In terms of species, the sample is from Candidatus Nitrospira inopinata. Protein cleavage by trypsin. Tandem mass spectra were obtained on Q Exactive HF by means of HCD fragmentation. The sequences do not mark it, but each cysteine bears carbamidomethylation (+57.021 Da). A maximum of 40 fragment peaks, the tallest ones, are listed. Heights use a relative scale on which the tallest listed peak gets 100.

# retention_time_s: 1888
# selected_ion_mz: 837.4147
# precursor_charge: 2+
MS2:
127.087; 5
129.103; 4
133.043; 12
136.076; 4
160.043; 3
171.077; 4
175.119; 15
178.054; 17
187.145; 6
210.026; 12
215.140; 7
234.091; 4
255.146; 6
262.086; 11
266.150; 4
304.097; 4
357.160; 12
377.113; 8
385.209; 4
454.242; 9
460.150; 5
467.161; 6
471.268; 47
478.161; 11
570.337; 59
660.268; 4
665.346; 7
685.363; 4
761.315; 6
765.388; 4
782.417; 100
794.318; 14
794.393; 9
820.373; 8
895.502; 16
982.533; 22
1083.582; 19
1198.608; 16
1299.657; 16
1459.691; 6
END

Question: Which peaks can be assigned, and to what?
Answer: {"y1": 175.119, "y4": 471.268, "y5": 570.337, "y6": 685.363, "y7": 782.417, "y8": 895.502, "y9": 982.533, "y10": 1083.582, "y11": 1198.608, "y12": 1299.657, "y13": 1459.691, "b2": 215.140, "y4-NH3": 454.242, "y7-NH3": 765.388, "b3-H2O": 357.160, "b7-H2O": 761.315, "a2": 187.145, "int TC-CO": 234.091, "int TC": 262.086, "int CTD": 377.113, "int TCTD": 478.161, "immonium C(cam)": 133.043}

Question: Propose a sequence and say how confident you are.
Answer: ITCTDTSLPDVPQAR
Estimated probability: 0.99

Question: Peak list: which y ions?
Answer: y1, y4, y5, y6, y7, y8, y9, y10, y11, y12 and y13.